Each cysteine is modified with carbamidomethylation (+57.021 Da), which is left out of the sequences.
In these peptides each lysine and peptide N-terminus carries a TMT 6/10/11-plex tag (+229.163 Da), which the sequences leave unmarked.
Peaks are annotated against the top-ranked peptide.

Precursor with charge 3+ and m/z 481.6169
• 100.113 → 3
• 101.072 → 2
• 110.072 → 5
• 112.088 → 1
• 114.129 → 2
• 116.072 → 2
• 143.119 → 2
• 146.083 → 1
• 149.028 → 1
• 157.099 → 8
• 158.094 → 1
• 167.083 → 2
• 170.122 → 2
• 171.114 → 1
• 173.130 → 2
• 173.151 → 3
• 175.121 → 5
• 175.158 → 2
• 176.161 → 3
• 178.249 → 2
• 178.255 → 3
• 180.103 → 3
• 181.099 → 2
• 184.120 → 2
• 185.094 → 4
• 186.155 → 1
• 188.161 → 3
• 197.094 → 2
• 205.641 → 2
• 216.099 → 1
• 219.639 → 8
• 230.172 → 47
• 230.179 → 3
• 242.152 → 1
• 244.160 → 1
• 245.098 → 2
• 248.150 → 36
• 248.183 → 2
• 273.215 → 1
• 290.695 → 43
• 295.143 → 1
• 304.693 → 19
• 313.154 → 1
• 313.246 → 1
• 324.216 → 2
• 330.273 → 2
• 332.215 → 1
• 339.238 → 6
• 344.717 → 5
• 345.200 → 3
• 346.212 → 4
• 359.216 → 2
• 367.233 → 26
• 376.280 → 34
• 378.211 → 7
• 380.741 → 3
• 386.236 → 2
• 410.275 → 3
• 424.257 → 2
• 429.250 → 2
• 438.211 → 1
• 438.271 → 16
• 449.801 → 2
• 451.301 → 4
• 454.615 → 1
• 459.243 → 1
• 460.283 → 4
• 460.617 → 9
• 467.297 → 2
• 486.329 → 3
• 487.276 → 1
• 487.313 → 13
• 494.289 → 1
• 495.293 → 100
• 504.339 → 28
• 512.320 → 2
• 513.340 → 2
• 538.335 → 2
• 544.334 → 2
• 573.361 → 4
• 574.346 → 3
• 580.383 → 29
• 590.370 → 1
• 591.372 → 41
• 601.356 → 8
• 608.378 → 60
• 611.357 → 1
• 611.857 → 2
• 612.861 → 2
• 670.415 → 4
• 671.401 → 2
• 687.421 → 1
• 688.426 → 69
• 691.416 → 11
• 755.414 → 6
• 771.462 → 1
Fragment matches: 376.280 -> y1, 504.339 -> y2, 591.372 -> y3, 688.426 -> y4, 344.717 -> y4 2+, 367.233 -> b1, 184.120 -> b1 2+, 438.271 -> b2, 219.639 -> b2 2+, 495.293 -> b3, 248.150 -> b3 2+, 608.378 -> b4, 304.693 -> b4 2+, 755.414 -> b5, 378.211 -> b5 2+, 486.329 -> y2-H2O, 487.313 -> y2-NH3, 244.160 -> y2-NH3 2+, 573.361 -> y3-H2O, 574.346 -> y3-NH3, 670.415 -> y4-H2O, 671.401 -> y4-NH3, 771.462 -> y5-CH4SO, 494.289 -> y7-H2O 2+, 590.370 -> b4-H2O, 691.416 -> b5-CH4SO, 339.238 -> a1, 410.275 -> a2, 467.297 -> a3, 580.383 -> a4, 460.283 -> p-CH4SO 3+, 143.119 -> GL-CO internal, 157.099 -> PS-CO internal, 167.083 -> PS-H2O internal, 171.114 -> GL internal, 185.094 -> PS internal, 216.099 -> SQ internal, 242.152 -> AGL internal, 245.098 -> M(ox)P internal, 295.143 -> PSQ-H2O internal, 313.154 -> PSQ internal, 101.072 -> Imm-Q, 110.072 -> Imm-H, 230.172 -> tag ion
Match: HAGLM(ox)PSQK - 0.99
Calculated monoisotopic mass: 1441.8117 Da
Precursor mass error: +11.9 ppm
Backbone bonds with an ion: 8 of 8
Source protein: DEAD/DEAH box helicase domain protein (Dhaf_3073, B8G035)
Location: 321-329
Protein's organism: Desulfitobacterium hafniense
Peptide ends: one end was not made by the enzyme
Residues the ladder does not order: none

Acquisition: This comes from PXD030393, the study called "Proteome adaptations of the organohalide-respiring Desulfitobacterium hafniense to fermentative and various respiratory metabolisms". Sample from Desulfitobacterium hafniense DCB-2. Sample details: strain: DCB-2; material: cells; extract: OFF-Gel peptide fraction; fraction: 12. Enzyme: trypsin. Instrument: Orbitrap Fusion Lumos, HCD.